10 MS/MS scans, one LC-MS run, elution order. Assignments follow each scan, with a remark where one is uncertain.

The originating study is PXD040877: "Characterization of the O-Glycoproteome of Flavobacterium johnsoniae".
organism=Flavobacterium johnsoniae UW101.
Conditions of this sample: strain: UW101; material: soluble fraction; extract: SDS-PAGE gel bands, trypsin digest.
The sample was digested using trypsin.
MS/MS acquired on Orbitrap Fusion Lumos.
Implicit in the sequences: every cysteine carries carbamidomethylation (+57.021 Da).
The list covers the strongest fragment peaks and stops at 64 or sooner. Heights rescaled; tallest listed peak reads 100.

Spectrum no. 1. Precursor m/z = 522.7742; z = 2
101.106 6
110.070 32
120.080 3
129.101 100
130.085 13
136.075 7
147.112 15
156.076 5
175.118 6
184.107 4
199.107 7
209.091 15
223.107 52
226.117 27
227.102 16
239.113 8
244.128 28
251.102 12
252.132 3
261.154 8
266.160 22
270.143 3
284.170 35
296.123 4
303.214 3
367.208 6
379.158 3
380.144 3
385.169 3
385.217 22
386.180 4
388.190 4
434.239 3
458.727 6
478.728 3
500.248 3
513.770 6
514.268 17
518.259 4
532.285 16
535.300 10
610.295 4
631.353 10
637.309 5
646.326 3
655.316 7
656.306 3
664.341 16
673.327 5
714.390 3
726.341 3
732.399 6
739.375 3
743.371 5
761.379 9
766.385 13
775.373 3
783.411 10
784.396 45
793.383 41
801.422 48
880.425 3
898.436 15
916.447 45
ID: KDS(-18.01)TVFTHK, very likely; or KDST(-18.01)VFTHK, long shot
These differ only in where the modification sits.
Fragment matches (first sequence): a1 = 101.106 | immonium H = 110.070 | immonium F = 120.080 | y1-H2O = 129.101 | y1-NH3 = 130.085 | y1 = 147.112 | b2-H2O = 226.117 | b2-NH3 = 227.102 | internal TH = 239.113 | b2 = 244.128 | internal S(-18.01)TV-H2O = 252.132 | y2-H2O = 266.160 | internal S(-18.01)TV = 270.143 | y2 = 284.170 | b3-NH3 = 296.123 | y3-H2O = 367.208 | internal DS(-18.01)TV = 385.169 | y3 = 385.217 | internal FTH = 386.180 | y8²⁺ = 458.727 | prec-H2O²⁺ = 513.770 | y4 = 532.285 | y5 = 631.353 | y6-H2O = 714.390 | y6 = 732.399 | b7-H2O = 743.371 | b7 = 761.379 | y7-H2O = 783.411 | y7-NH3 = 784.396 | y7 = 801.422 | b8-H2O = 880.425 | b8 = 898.436 | y8 = 916.447

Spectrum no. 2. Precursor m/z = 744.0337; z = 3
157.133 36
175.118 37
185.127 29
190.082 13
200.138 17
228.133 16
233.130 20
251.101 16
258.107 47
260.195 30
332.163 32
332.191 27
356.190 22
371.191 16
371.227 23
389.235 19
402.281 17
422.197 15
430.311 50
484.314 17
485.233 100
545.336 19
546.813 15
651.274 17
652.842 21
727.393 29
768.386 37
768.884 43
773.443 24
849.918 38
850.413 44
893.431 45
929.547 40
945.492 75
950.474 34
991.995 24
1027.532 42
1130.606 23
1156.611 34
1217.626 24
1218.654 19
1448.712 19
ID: IAM(+15.99)LSYSSGSSGKGDEVDK(+28.03)VR, very likely
Fragment matches: a2 = 157.133 | y1 = 175.118 | b2 = 185.127 | internal SY = 251.101 | b3 = 332.163 | internal VDK(+28.03) = 371.227 | y3 = 430.311 | y4 = 545.336 | y12²⁺ = 652.842 | y15²⁺ = 768.386 | y15²⁺ M+1 = 768.884 | y6 = 773.443 | y16²⁺ = 849.918 | y16²⁺ M+1 = 850.413 | y17²⁺ = 893.431 | y8 = 945.492 | y10 = 1130.606 | y11 = 1217.626 | y14 = 1448.712

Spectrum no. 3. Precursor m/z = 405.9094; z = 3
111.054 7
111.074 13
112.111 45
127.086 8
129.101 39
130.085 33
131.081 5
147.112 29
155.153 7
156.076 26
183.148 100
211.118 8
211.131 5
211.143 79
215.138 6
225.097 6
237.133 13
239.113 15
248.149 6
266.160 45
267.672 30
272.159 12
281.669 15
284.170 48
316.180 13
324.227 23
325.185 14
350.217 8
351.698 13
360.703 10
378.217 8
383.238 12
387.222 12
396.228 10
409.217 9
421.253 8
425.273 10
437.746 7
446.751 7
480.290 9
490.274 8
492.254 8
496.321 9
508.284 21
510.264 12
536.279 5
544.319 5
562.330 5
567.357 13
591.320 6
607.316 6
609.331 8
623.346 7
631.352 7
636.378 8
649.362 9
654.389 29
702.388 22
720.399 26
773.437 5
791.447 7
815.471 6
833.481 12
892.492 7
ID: (+26.02)-LALTHSALVHK, very likely
Fragment matches: a1 = 112.111 | y1-H2O = 129.101 | y1-NH3 = 130.085 | y1 = 147.112 | a2 = 183.148 | internal TH-CO = 211.118 | b2 = 211.143 | internal LT = 215.138 | internal HS = 225.097 | internal VH = 237.133 | internal TH = 239.113 | y2-H2O = 266.160 | internal SAL = 272.159 | b5²⁺ = 281.669 | y2 = 284.170 | b6-H2O²⁺ = 316.180 | b3 = 324.227 | b6²⁺ = 325.185 | internal LVH = 350.217 | b7-H2O²⁺ = 351.698 | b7²⁺ = 360.703 | y3 = 383.238 | y7-H2O²⁺ = 387.222 | y7²⁺ = 396.228 | internal HSAL = 409.217 | internal ALVH = 421.253 | b4 = 425.273 | y8-H2O²⁺ = 437.746 | y8²⁺ = 446.751 | y4 = 496.321 | b5-H2O = 544.319 | b5 = 562.330 | y5 = 567.357 | b6-H2O = 631.352 | y6-H2O = 636.378 | b6 = 649.362 | y6 = 654.389 | b7-H2O = 702.388 | b7 = 720.399 | y7-H2O = 773.437 | y7 = 791.447 | b8-H2O = 815.471 | b8 = 833.481 | y8 = 892.492

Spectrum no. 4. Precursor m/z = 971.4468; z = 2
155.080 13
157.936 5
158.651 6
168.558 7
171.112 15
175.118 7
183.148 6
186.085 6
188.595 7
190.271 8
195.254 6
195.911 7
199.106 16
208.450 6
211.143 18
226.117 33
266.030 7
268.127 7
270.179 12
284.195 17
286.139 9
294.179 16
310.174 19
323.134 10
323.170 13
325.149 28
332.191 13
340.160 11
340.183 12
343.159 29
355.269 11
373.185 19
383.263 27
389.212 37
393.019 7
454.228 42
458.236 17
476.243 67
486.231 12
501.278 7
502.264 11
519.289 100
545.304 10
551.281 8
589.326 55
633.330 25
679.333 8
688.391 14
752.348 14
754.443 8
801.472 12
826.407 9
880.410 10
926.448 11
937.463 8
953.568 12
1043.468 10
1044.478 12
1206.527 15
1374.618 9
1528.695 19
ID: (+26.02)-TASGAPGPAYYQQQADYK, very likely
Fragment matches: a2 = 171.112 | b2 = 199.106 | internal GAP = 226.117 | b3-H2O = 268.127 | b3 = 286.139 | y2 = 310.174 | internal APGP = 323.170 | b4-H2O = 325.149 | b4 = 343.159 | internal PGPAY = 486.231 | y6 = 752.348 | y7 = 880.410 | y8 = 1043.468 | b11-H2O = 1044.478 | y9 = 1206.527 | y11 = 1374.618 | y13 = 1528.695

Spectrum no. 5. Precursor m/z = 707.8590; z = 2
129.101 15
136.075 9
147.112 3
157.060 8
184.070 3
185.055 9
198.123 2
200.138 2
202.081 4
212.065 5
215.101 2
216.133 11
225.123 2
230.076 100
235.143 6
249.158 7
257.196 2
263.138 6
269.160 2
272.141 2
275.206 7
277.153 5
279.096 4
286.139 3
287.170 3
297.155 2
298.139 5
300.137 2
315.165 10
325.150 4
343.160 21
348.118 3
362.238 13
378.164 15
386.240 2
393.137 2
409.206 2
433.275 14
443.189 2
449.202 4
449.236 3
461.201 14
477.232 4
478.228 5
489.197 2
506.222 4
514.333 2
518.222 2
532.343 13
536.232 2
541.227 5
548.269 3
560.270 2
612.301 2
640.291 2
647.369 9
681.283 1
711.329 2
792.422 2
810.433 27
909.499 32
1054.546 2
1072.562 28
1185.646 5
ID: NN(+0.98)LYVYDVASKK, likely; or N(+0.98)NLYVYDVASKK, long shot
These differ only in where the modification sits.
Fragment matches (first sequence): y1-H2O = 129.101 | immonium Y = 136.075 | y1 = 147.112 | internal SK-H2O = 198.123 | a2 = 202.081 | b2-H2O = 212.065 | internal DV = 215.101 | internal SK = 216.133 | b2 = 230.076 | internal YV-CO = 235.143 | internal LY-CO = 249.158 | y2-H2O = 257.196 | internal YV = 263.138 | internal ASK-H2O = 269.160 | y2 = 275.206 | internal LY = 277.153 | internal YD = 279.096 | internal DVA = 286.139 | internal ASK = 287.170 | a3 = 315.165 | b3-H2O = 325.150 | b3 = 343.160 | y3 = 362.238 | internal VYD = 378.164 | internal VASK = 386.240 | y4 = 433.275 | internal YDVA = 449.202 | internal VYDV = 477.232 | a4 = 478.228 | b4-NH3 = 489.197 | b4 = 506.222 | y5-H2O = 514.333 | y5 = 532.343 | internal YVYD = 541.227 | y6 = 647.369 | y7-H2O = 792.422 | y7 = 810.433 | y8 = 909.499 | y9-H2O = 1054.546 | y9 = 1072.562 | y10 = 1185.646

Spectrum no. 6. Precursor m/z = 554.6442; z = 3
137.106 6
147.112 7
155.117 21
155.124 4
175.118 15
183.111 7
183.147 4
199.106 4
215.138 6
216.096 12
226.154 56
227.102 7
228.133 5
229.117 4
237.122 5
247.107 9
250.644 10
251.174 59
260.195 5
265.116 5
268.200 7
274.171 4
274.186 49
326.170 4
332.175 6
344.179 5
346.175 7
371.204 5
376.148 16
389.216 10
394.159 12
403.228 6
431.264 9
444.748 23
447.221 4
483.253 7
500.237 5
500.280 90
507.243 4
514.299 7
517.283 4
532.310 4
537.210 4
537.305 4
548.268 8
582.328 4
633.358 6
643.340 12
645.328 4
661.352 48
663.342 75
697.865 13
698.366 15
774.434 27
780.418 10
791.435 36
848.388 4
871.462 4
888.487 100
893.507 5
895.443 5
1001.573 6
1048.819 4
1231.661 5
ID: (+26.02)-IKYTEIPKYPEVR, very likely
Fragment matches: y1 = 175.118 | internal PE-CO = 199.106 | internal PK = 226.154 | internal PE = 227.102 | internal EV = 229.117 | internal YT-CO = 237.122 | internal YT-H2O = 247.107 | y4²⁺ = 250.644 | b2-NH3 = 251.174 | internal YT = 265.116 | b2 = 268.200 | y2 = 274.186 | internal PEV = 326.170 | y5²⁺ = 332.175 | internal TEI = 344.179 | internal YTE-H2O = 376.148 | internal PKY = 389.216 | internal YTE = 394.159 | y3 = 403.228 | b3 = 431.264 | y7²⁺ = 444.748 | y4-NH3 = 483.253 | y4 = 500.280 | internal YTEI = 507.243 | b4-H2O = 514.299 | b4 = 532.310 | a5 = 633.358 | b5-H2O = 643.340 | y5-H2O = 645.328 | b5 = 661.352 | y5 = 663.342 | y11²⁺ = 697.865 | y11²⁺ M+1 = 698.366 | b6 = 774.434 | y6 = 791.435 | y7-NH3 = 871.462 | y7 = 888.487 | y8 = 1001.573 | y10 = 1231.661

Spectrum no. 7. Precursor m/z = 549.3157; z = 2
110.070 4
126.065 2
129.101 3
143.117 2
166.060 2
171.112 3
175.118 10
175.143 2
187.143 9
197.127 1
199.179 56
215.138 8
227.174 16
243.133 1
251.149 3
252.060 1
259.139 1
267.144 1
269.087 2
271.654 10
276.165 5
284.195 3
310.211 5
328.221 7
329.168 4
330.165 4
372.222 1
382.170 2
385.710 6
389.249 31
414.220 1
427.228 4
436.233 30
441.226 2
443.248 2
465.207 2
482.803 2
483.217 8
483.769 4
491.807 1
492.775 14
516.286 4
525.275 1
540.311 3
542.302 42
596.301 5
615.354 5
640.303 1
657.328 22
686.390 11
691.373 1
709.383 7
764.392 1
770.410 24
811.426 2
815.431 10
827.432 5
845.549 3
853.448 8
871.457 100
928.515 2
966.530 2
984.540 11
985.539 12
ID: IITLDH(+15.99)ITR, very likely
Fragment matches: immonium H = 110.070 | y1 = 175.118 | internal IT-CO = 187.143 | internal IT-H2O = 197.127 | a2 = 199.179 | internal IT = 215.138 | b2 = 227.174 | y2-NH3 = 259.139 | internal H(+15.99)I = 267.144 | internal DH(+15.99) = 269.087 | y4²⁺ = 271.654 | y2 = 276.165 | b3-H2O = 310.211 | b3 = 328.221 | y5²⁺ = 329.168 | internal TLD = 330.165 | y3-NH3 = 372.222 | internal LDH(+15.99) = 382.170 | y6²⁺ = 385.710 | y3 = 389.249 | y7-H2O²⁺ = 427.228 | y7²⁺ = 436.233 | internal ITLD = 443.248 | internal TLDH(+15.99) = 483.217 | y8-H2O²⁺ = 483.769 | y8²⁺ = 492.775 | y4-NH3 = 525.275 | prec-H2O²⁺ = 540.311 | y4 = 542.302 | y5-NH3 = 640.303 | y5 = 657.328 | b6-H2O = 691.373 | b6 = 709.383 | y6 = 770.410 | y7-H2O = 853.448 | y7 = 871.457 | y8-H2O = 966.530 | y8 = 984.540 | y8 M+1 = 985.539

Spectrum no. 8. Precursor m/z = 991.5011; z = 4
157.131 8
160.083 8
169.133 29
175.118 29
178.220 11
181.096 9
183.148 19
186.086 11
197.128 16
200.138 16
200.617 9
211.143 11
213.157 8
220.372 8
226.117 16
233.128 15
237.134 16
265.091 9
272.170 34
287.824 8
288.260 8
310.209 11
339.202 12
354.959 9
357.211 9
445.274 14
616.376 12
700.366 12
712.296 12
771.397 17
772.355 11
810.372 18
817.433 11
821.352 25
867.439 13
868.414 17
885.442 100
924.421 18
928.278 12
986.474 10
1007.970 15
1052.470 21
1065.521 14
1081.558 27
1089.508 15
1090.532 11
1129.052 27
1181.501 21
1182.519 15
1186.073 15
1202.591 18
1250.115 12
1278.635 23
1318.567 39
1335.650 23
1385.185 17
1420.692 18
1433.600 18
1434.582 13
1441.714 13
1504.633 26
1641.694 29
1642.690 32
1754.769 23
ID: LPTGPYAANPVIVN(+0.98)ALDKLFILHADHEQNCSTSTVR, likely
Fragment matches: internal PV-CO = 169.133 | y1 = 175.118 | a2 = 183.148 | internal AN = 186.086 | internal PV = 197.128 | b2 = 211.143 | internal VI = 213.157 | internal PVI = 310.209 | internal LDK = 357.211 | b7 = 700.366 | b8 = 771.397 | y7 = 810.372 | y14²⁺ = 821.352 | b9-H2O = 867.439 | b9-NH3 = 868.414 | b9 = 885.442 | y8 = 924.421 | y17²⁺ = 1007.970 | y9 = 1052.470 | b11 = 1081.558 | y10 = 1181.501 | y20²⁺ = 1186.073 | y11 = 1318.567 | y23²⁺ = 1335.650 | y24²⁺ = 1385.185 | y12 = 1433.600 | y25²⁺ = 1441.714 | y13 = 1504.633 | y14 = 1641.694 | y14 M+1 = 1642.690 | y15 = 1754.769

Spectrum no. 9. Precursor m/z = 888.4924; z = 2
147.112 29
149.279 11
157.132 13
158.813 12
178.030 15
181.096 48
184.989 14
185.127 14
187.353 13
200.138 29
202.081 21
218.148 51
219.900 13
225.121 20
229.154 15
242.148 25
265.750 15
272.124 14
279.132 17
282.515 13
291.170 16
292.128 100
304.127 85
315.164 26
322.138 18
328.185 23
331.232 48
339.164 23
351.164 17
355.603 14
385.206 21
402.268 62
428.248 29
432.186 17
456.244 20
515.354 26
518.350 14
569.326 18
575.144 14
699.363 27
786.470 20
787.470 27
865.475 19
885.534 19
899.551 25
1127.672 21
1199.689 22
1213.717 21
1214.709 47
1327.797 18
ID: GTYQLSNLLQE(+14.02)LALAK, very likely
Fragment matches: y1 = 147.112 | y2-H2O = 200.138 | y2 = 218.148 | b3-H2O = 304.127 | internal LSN = 315.164 | b3 = 322.138 | internal E(+14.02)LA = 328.185 | y3 = 331.232 | internal LQE(+14.02) = 385.206 | y4 = 402.268 | internal LSNL = 428.248 | b4-H2O = 432.186 | internal QE(+14.02)LA = 456.244 | y5 = 515.354 | y7 = 786.470 | y8 = 899.551 | y11 = 1213.717

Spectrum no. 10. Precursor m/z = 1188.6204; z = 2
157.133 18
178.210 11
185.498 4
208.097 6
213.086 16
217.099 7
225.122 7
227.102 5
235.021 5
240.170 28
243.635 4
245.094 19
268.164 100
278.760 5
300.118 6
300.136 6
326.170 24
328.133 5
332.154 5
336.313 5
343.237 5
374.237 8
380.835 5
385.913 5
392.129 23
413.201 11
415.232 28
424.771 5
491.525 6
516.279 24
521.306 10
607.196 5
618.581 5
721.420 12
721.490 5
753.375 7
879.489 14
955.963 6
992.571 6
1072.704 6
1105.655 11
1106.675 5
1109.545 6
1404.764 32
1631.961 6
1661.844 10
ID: (+26.02)-IQFTPDLMPSDILGTSIFNLK, very likely
Fragment matches: internal PD = 213.086 | a2 = 240.170 | b2 = 268.164 | internal PSD = 300.118 | internal PDL = 326.170 | y3 = 374.237 | internal PSDI = 413.201 | b3 = 415.232 | b4 = 516.279 | y4 = 521.306 | y6 = 721.420 | y8 = 879.489 | y9 = 992.571 | y10 = 1105.655 | y13 = 1404.764